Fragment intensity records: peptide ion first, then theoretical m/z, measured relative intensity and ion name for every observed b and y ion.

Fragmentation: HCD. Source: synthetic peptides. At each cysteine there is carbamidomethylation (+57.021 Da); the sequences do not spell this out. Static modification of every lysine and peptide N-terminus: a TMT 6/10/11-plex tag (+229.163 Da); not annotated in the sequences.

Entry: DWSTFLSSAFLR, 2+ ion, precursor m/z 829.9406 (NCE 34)
175.119 [709] [y_1]
288.203 [50] [y_2]
345.197 [999] [b_1]
435.271 [50] [y_3]
531.276 [280] [b_2]
593.341 [100] [y_5]
618.308 [190] [b_3]
680.373 [170] [y_6]
719.356 [280] [b_4]
793.457 [150] [y_7]
866.425 [500] [b_5]
940.525 [170] [y_8]
979.509 [300] [b_6]
1041.573 [180] [y_9]
1066.541 [130] [b_7]
1128.605 [420] [y_10]
1153.573 [60] [b_8]
1224.610 [160] [b_9]
1314.684 [649] [y_11]
1371.678 [200] [b_10]
1484.762 [120] [b_11]

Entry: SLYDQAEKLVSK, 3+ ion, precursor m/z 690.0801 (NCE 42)
317.202 [639] [b_1]
376.276 [480] [y_1]
430.286 [450] [b_2]
463.308 [789] [y_2]
516.863 [300] [y_5^2+]
562.376 [440] [y_3]
581.384 [130] [y_6^2+]
593.350 [270] [b_3]
616.903 [110] [y_7^2+]
675.460 [350] [y_4]
680.932 [390] [y_8^2+]
697.390 [330] [b_8^2+]
708.377 [999] [b_4]
738.445 [120] [y_9^2+]
753.932 [220] [b_9^2+]
803.466 [120] [b_10^2+]
819.977 [60] [y_10^2+]
836.435 [250] [b_5]
846.982 [50] [b_11^2+]
907.472 [190] [b_6]
1032.718 [30] [y_5]
1036.515 [190] [b_7]
1161.761 [50] [y_6]
1475.883 [30] [y_9]

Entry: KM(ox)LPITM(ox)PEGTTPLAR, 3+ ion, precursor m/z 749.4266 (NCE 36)
175.119 [380] [y_1]
228.650 [10] [y_4^2+]
246.156 [50] [y_2]
294.218 [150] [b_1^2+]
359.240 [10] [y_3]
367.735 [250] [b_2^2+]
424.277 [579] [b_3^2+]
456.293 [260] [y_4]
471.256 [260] [y_9^2+]
472.804 [140] [b_4^2+]
529.346 [410] [b_5^2+]
544.774 [20] [y_10^2+]
557.341 [120] [y_5]
579.870 [390] [b_6^2+]
587.428 [140] [b_1]
653.387 [100] [b_7^2+]
658.388 [70] [y_6]
715.410 [529] [y_7]
734.464 [80] [b_2]
766.435 [20] [b_9^2+]
844.452 [190] [y_8]
845.470 [100] [b_11^2+]
847.548 [80] [b_3]
941.505 [999] [y_9]
944.520 [20] [b_13^2+]
1057.684 [40] [b_5]
1088.541 [40] [y_10]
1158.732 [30] [b_6]
1189.588 [50] [y_11]
1305.767 [10] [b_7]
1399.725 [30] [y_13]
1531.863 [10] [b_9]

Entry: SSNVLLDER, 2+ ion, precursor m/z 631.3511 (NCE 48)
175.119 [669] [y_1]
304.162 [999] [y_2]
317.202 [120] [b_1]
404.234 [100] [b_2]
419.188 [20] [y_3]
473.254 [20] [y_8^2+]
518.277 [440] [b_3]
532.273 [10] [y_4]
617.346 [180] [b_4]
645.357 [10] [y_5]
730.430 [50] [b_5]

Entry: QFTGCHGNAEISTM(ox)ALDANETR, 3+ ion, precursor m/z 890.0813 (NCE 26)
175.119 [50] [y_1]
276.167 [60] [y_2]
480.732 [60] [b_6^2+]
509.242 [90] [b_7^2+]
519.252 [20] [y_4]
566.264 [200] [b_8^2+]
590.289 [90] [y_5]
601.782 [220] [b_9^2+]
666.304 [609] [b_10^2+]
705.316 [90] [y_6]
722.846 [340] [b_11^2+]
766.362 [100] [b_12^2+]
816.885 [50] [b_13^2+]
818.400 [70] [y_7]
823.397 [60] [b_5]
889.437 [999] [y_8]
925.922 [60] [b_15^2+]
960.456 [30] [b_6]
982.464 [30] [b_16^2+]
1036.473 [40] [y_9]
1039.977 [70] [b_17^2+]
1137.521 [40] [y_10]
1197.039 [20] [b_20^2+]
1224.552 [160] [y_11]
1337.637 [60] [y_12]
1466.679 [30] [y_13]

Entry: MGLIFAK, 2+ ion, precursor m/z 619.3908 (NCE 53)
361.211 [390] [b_1]
376.276 [220] [y_1]
418.232 [999] [b_2]
447.313 [140] [y_2]
531.316 [589] [b_3]
594.381 [100] [y_3]
644.400 [150] [b_4]
707.465 [20] [y_4]
791.469 [20] [b_5]

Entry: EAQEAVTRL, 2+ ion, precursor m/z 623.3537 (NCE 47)
132.102 [30] [y_1]
288.203 [100] [y_2]
359.213 [559] [b_1]
389.251 [80] [y_3]
430.250 [450] [b_2]
488.319 [40] [y_4]
557.806 [40] [b_8^2+]
558.308 [719] [b_3]
559.356 [180] [y_5]
687.351 [999] [b_4]
758.388 [639] [b_5]
816.457 [30] [y_7]
857.457 [100] [b_6]
887.495 [140] [y_8]

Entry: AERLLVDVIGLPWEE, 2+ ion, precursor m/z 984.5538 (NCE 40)
148.060 [10] [y_1]
277.103 [30] [y_2]
301.207 [40] [b_1]
430.250 [50] [b_2]
463.182 [80] [y_3]
513.811 [999] [b_7^2+]
560.235 [170] [y_4]
563.345 [260] [b_8^2+]
586.351 [70] [b_3]
619.887 [140] [b_9^2+]
648.398 [549] [b_10^2+]
699.435 [30] [b_4]
704.940 [70] [b_11^2+]
753.466 [20] [b_12^2+]
812.519 [30] [b_5]
911.588 [40] [b_6]
1026.615 [490] [b_7]
1125.683 [80] [b_8]
1238.767 [20] [b_9]
1295.788 [190] [b_10]
1408.873 [30] [b_11]

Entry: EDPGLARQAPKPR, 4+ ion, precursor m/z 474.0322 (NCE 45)
175.119 [140] [y_1]
272.172 [110] [y_2]
359.213 [240] [b_1]
363.745 [50] [y_4^2+]
399.263 [60] [y_5^2+]
463.293 [30] [y_6^2+]
473.963 [280] [y_11^3+]
474.240 [999] [b_2]
484.772 [30] [b_7^2+]
571.292 [20] [b_3]
628.314 [200] [b_4]
661.915 [50] [y_10^2+]
710.441 [70] [y_11^2+]
726.482 [40] [y_4]
741.398 [40] [b_5]
797.519 [30] [y_5]
812.435 [30] [b_6]

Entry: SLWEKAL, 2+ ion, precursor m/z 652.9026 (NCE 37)
132.102 [40] [y_1]
317.202 [999] [b_1]
430.286 [919] [b_2]
551.837 [759] [b_5^2+]
560.397 [609] [y_3]
587.355 [599] [b_6^2+]
616.366 [460] [b_3]
689.440 [470] [y_4]
745.408 [649] [b_4]
875.519 [589] [y_5]
988.603 [300] [y_6]

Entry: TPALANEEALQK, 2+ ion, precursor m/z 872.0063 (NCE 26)
331.218 [999] [b_1]
376.276 [280] [y_1]
499.308 [120] [b_3]
504.334 [200] [y_2]
612.392 [190] [b_4]
617.418 [130] [y_3]
683.429 [140] [b_5]
688.456 [160] [y_4]
706.901 [350] [y_11^2+]
797.472 [60] [b_6]
817.498 [130] [y_5]
926.514 [90] [b_7]
946.541 [70] [y_6]
1055.557 [90] [b_8]
1060.584 [160] [y_7]
1126.594 [70] [b_9]
1131.621 [170] [y_8]
1239.678 [80] [b_10]
1244.705 [60] [y_9]
1315.742 [20] [y_10]
1367.737 [70] [b_11]
1412.795 [549] [y_11]

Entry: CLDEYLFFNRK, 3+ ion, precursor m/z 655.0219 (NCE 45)
266.692 [20] [y_2^2+]
376.276 [839] [y_1]
390.201 [529] [b_1]
397.248 [30] [y_4^2+]
470.782 [30] [y_5^2+]
503.285 [190] [b_2]
608.856 [50] [y_7^2+]
618.312 [939] [b_3]
646.420 [60] [y_3]
673.377 [80] [y_8^2+]
747.354 [999] [b_4]
787.432 [50] [y_10^2+]
793.488 [70] [y_4]
910.418 [519] [b_5]
940.557 [90] [y_5]
1023.502 [190] [b_6]
1053.641 [60] [y_6]
1170.570 [70] [b_7]
1460.774 [40] [y_9]

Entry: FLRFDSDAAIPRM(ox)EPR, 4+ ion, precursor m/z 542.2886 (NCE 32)
175.119 [95] [y_1]
272.172 [999] [y_2]
323.716 [48] [b_3^2+]
454.763 [333] [b_5^2+]
528.785 [143] [y_9^2+]
540.302 [95] [b_12^3+]
555.793 [333] [b_7^2+]
591.311 [95] [b_8^2+]
626.830 [285] [b_9^2+]
629.814 [95] [y_11^2+]
632.328 [380] [b_14^3+]
683.372 [95] [b_10^2+]